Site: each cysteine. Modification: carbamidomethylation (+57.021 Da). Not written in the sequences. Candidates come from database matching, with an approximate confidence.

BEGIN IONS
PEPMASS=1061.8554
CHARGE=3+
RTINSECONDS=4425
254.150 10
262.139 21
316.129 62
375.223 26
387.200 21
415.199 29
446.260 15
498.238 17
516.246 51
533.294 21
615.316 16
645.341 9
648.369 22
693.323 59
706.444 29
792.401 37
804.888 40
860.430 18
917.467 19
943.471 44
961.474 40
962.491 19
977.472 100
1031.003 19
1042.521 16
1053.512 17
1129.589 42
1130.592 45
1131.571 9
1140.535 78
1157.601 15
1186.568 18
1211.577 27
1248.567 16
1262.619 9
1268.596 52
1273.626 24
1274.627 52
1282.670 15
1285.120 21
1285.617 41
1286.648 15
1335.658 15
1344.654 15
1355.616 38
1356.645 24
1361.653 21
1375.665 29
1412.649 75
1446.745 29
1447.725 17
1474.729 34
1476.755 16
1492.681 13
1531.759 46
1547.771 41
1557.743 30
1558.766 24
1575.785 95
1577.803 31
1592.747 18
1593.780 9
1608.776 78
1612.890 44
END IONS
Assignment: TVWEVPNRYESLTPVGSGAYGQVCSALDK (99%)
Molecular formula: C140H215N37O46S
Monoisotopic mass: 3182.5343 Da
Error: +3.2 ppm
Intensity explained: 60%
Backbone bonds with an ion: 19 of 28
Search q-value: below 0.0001
Measured neutral mass: 3182.544 Da
Annotation: 254.150 is internal-PVG; 262.139 is y2+; 316.129 is internal-WE; 375.223 is y3+; 387.200 is b3+; 415.199 is internal-VWE; 446.260 is y4+; 498.238 is b4-H2O+; 516.246 is b4+; 533.294 is y5+; 615.316 is b5+; 693.323 is y6+; 792.401 is y7+; 804.888 is y16++; 977.472 is y9+; 1140.535 is y10+; 1211.577 is y11+; 1268.596 is y12+; 1274.627 is b10+; 1285.120 is y24++; 1285.617 is y24++ isotope; 1355.616 is y13+; 1361.653 is b11+; 1412.649 is y14+; 1446.745 is a12+; 1474.729 is b12+; 1558.766 is b13-NH3+; 1575.785 is b13+; 1608.776 is y16+

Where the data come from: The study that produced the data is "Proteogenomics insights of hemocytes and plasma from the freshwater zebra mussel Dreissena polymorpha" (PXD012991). The sample under study is from Dreissena polymorpha. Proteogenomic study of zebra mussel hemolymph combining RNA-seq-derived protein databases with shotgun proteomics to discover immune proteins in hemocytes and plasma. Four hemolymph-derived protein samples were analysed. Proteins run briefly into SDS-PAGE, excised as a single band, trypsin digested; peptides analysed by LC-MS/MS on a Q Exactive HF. The digestion used trypsin.